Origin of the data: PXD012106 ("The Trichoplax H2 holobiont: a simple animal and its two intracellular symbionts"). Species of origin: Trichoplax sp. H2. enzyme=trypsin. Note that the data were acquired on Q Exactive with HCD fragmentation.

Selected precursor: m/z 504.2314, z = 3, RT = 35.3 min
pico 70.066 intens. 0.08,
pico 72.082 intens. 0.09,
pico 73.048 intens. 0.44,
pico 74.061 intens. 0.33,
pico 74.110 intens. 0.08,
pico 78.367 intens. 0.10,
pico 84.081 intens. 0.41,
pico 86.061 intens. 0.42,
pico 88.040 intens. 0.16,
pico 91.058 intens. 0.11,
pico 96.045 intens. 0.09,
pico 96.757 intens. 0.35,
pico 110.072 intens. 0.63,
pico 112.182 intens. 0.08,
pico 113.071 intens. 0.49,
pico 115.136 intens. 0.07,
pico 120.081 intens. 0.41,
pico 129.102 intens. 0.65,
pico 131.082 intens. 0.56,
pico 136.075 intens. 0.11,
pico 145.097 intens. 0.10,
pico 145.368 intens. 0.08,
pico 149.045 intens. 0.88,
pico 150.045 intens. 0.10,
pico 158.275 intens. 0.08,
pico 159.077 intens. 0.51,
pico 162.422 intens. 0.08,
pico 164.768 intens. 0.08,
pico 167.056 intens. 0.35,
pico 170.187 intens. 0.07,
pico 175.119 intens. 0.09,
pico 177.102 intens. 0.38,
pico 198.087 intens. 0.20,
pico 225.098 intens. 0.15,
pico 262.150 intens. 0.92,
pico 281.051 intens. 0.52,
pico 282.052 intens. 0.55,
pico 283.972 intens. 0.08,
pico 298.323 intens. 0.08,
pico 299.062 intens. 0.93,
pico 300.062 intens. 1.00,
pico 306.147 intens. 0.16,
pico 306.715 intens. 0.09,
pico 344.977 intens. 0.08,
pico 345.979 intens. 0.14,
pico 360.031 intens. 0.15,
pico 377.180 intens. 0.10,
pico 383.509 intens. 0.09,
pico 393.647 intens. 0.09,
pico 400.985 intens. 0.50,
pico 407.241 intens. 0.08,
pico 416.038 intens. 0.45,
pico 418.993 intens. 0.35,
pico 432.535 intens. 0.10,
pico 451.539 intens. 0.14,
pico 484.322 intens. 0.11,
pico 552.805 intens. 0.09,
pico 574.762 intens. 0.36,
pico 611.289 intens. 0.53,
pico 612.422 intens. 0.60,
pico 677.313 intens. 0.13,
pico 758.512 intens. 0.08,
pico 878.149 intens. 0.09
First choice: GTGFGSHQQPHDSR
Assignment confidence: 0.90
Mods: none
Theoretical neutral mass: 1509.6709 Da
Intensity explained: 30%
Backbone bonds with an ion: 7 of 13
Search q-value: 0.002
Assignments: 70.066 is P immonium; 74.061 is T immonium; 88.040 is D immonium; 110.072 is H immonium; 120.081 is F immonium; 131.082 is a2; 159.077 is b2; 175.119 is y1; 198.087 is b3-H2O; 262.150 is y2; 306.147 is y5++; 377.180 is y3; 432.535 is y11+++; 451.539 is y12+++; 574.762 is y10++; 611.289 is y5